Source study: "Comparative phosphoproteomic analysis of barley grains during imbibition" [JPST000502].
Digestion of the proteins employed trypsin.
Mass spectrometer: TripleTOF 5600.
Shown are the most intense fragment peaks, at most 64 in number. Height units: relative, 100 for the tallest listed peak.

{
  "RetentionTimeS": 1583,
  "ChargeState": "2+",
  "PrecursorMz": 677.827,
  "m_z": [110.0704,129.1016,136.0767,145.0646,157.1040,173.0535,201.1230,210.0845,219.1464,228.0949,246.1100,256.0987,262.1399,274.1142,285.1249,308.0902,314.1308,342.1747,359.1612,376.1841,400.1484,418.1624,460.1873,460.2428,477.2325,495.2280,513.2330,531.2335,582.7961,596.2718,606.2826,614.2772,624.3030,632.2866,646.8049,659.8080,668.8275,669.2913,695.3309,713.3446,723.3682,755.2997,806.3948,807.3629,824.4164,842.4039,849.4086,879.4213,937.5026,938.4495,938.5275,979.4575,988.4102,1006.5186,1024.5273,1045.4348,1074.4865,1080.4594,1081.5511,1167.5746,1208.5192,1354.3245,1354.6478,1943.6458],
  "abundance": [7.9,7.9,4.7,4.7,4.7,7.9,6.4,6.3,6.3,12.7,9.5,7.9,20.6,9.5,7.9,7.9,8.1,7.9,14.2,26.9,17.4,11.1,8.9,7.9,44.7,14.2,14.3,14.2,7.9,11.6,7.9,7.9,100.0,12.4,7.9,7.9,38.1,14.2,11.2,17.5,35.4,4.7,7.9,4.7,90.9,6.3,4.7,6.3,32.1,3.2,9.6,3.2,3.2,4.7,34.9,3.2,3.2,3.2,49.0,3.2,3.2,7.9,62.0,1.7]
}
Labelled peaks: 129.1016 [y1-18]; 173.0535 [b2]; 201.1230 [int(SL)]; 246.1100 [a3]; 262.1399 [y2]; 359.1612 [y3-17]; 376.1841 [y3]; 400.1484 [b5-18]; 418.1624 [b5]; 460.2428 [y8-18(2+)]; 477.2325 [y4]; 513.2330 [b6-18]; 531.2335 [b6]; 582.7961 [y11-18(2+)]; 606.2826 [y5-18]; 614.2772 [b7-18]; 624.3030 [y5]; 632.2866 [b7]; 668.8275 [parent-18(2+)]; 713.3446 [b8-18]; 723.3682 [y6]; 806.3948 [y7-18]; 824.4164 [y7]; 937.5026 [y8]; 979.4575 [b10]; 1006.5186 [y9-18]; 1024.5273 [y9]; 1081.5511 [y10]; 1208.5192 [b12]; 1354.6478 [parent]
Assignment: DGTGSLTVFTNDK
Reliability: 99%
Other candidates: none
Molecular formula: C57H91N15O23
Intensity explained: 75%
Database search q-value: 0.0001
Measured neutral mass: 1353.639 Da
Stretches of unproven order: D1-G2